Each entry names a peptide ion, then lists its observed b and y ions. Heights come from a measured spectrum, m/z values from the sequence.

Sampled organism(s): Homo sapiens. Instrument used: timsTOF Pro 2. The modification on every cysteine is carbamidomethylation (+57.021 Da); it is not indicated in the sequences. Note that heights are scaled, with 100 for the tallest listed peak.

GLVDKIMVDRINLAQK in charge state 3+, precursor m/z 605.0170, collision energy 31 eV
270.181 15 b3
346.208 94 y3
385.208 100 b4
421.764 16 y7++
513.303 15 b5
573.336 66 y5
594.332 37 y10++
626.387 36 b6
650.874 30 y11++
734.421 91 b13++
757.428 30 b7
772.435 72 y13++
821.969 16 y14++
842.521 34 y7
957.548 72 y8
1056.616 36 y9
1187.656 61 y10
1300.741 37 y11

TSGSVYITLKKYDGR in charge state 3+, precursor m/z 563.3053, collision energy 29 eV
232.140 39 y2
440.256 39 y7++
490.780 94 y8++
547.322 100 y9++
638.326 79 y5
721.904 21 y12++
750.414 61 y13++
980.552 100 y8

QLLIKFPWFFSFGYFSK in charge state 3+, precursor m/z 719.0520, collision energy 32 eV
355.234 42 b3
381.213 50 y3
468.318 48 b4
491.737 59 y8++
513.810 51 b8++
544.277 22 y4
601.298 26 y5
706.837 20 y11++
743.481 20 b6
748.366 31 y6
780.372 100 y12++
835.398 24 y7
900.961 11 y14++
957.503 56 y15++
982.467 49 y8
1026.614 10 b8
1129.535 10 y9
1173.682 16 b9
1315.615 27 y10
1412.667 29 y11

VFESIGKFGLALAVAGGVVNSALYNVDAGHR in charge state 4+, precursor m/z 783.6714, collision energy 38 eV
369.199 11 y3
376.187 28 b3
384.691 24 y7++
440.236 100 y4
463.219 21 b4
522.765 56 y9++
539.800 50 b10++
555.263 62 y5
575.319 32 b11++
576.303 35 b5
631.861 30 b12++
654.332 23 y6
658.821 41 y12++
667.379 10 b13++
708.355 22 y13++
757.889 57 y14++
768.375 53 y7
850.429 60 y17++
899.963 66 y18++
931.438 65 y8
965.509 35 b9
992.024 31 y20++
1044.522 54 y9
1115.559 56 y10
1149.630 12 b11
1202.591 38 y11
1262.714 11 b12
1316.634 35 y12
1415.703 27 y13
1432.820 25 b14

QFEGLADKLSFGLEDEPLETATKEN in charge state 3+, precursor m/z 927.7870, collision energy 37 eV
390.198 16 y3
453.232 91 y8++
501.759 94 y9++
501.766 100 b9++
562.283 61 y5
566.280 55 y10++
575.282 32 b5
646.320 52 b6
792.373 42 y7
890.418 97 y16++
890.425 57 b16++
1002.510 16 y9
1002.525 35 b9
1068.521 41 y19++
1104.039 75 y20++
1189.092 64 y22++
1253.613 90 y23++
1325.150 14 b24++
1375.622 14 y12
1692.796 32 y15

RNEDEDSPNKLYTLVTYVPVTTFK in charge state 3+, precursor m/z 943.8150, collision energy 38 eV
294.181 16 y2
496.277 67 y4
515.221 96 b4
593.260 49 b10++
644.263 39 b5
649.802 100 b11++
692.398 68 y6
731.334 30 b12++
759.290 46 b6
781.858 39 b13++
791.466 38 y7
838.400 33 b14++
846.322 30 b7
887.934 74 b15++
938.458 45 b16++
954.529 30 y8
992.561 68 y17++
1019.989 36 b17++
1036.077 14 y18++
1055.577 83 y9
1057.418 17 b9
1069.524 17 b18++
1154.646 16 y10
1158.112 14 y20++
1185.513 32 b10
1267.730 16 y11
1268.632 52 b22++
1337.168 77 y23++
1368.777 29 y12
1562.708 17 b13
1644.925 14 y14

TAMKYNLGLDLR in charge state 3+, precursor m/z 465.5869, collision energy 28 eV
288.203 100 y2
403.230 45 y3
516.314 71 y4
546.314 26 y9++
573.336 50 y5
595.291 15 b5
686.420 80 y6
709.334 25 b6
800.462 12 y7
963.526 29 y8
1091.621 71 y9
1220.634 54 b11

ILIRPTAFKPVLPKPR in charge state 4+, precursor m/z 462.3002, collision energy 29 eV
272.172 34 y2
355.240 8 y6++
400.267 13 y3
403.766 18 y7++
456.787 29 b8++
467.813 14 y8++
497.319 100 y4
610.404 49 y5
627.390 7 y11++
694.461 18 b6
709.472 67 y6
765.498 37 b7
806.525 17 y7
934.620 14 y8

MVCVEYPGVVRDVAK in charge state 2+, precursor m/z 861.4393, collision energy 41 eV
317.218 25 y3
391.147 42 b3
432.245 91 y4
490.215 56 b4
588.346 12 y5
619.258 43 b5
687.415 11 y6
782.321 13 b6
786.483 26 y7
843.505 25 y8
940.557 100 y9
1103.621 70 y10
1232.663 48 y11
1331.732 24 y12
1491.762 11 y13

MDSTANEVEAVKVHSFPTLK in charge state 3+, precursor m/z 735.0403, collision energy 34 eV
247.075 44 b2
334.107 22 b3
435.154 41 b4
458.297 47 y4
506.192 21 b5
528.814 22 y9++
578.348 74 y10++
605.366 43 y5
613.866 74 y11++
678.388 73 y12++
692.398 11 y6
727.922 80 y13++
749.277 32 b7
756.362 55 b14++
792.443 89 y14++
848.345 24 b8
849.465 52 y15++
884.983 35 y16++
928.525 33 y8
935.507 13 y17++
979.023 100 y18++
1029.004 55 b19++
1036.537 76 y19++
1048.425 63 b10
1056.620 22 y9
1155.688 11 y10
1355.768 25 y12
1454.837 34 y13

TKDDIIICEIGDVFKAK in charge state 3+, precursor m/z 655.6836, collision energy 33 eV
345.177 100 b3
346.245 35 y3
382.719 75 y7++
493.313 17 y4
573.288 55 b5
686.372 48 b6
753.423 17 y13++
764.430 18 y7
799.456 37 b7
1006.557 95 y9
1088.529 35 b9

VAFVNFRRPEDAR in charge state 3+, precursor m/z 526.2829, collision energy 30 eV
246.156 67 y2
361.183 60 y3
417.250 77 b4
490.226 34 y4
495.785 70 b8++
580.800 16 y9++
587.278 79 y5
608.833 100 b10++
630.334 16 y10++
666.346 16 b11++
703.868 46 y11++
739.387 73 y12++
1216.659 46 b10

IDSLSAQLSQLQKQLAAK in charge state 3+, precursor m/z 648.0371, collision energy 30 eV
229.118 18 b2
316.150 98 b3
402.271 39 y4
530.330 60 y5
614.375 84 y11++
658.425 100 y6
678.404 65 y12++
713.922 60 y13++
757.438 61 y14++
786.483 42 y7
813.981 18 y15++
857.497 19 y16++
899.567 95 y8
915.010 58 y17++
1027.626 96 y9
1114.658 18 y10
1227.742 68 y11

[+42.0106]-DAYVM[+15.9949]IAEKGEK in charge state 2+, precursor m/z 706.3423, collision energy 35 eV
491.214 66 b4
638.249 100 b5
774.436 32 y7
921.471 68 y8
951.413 67 b8
1079.508 14 b9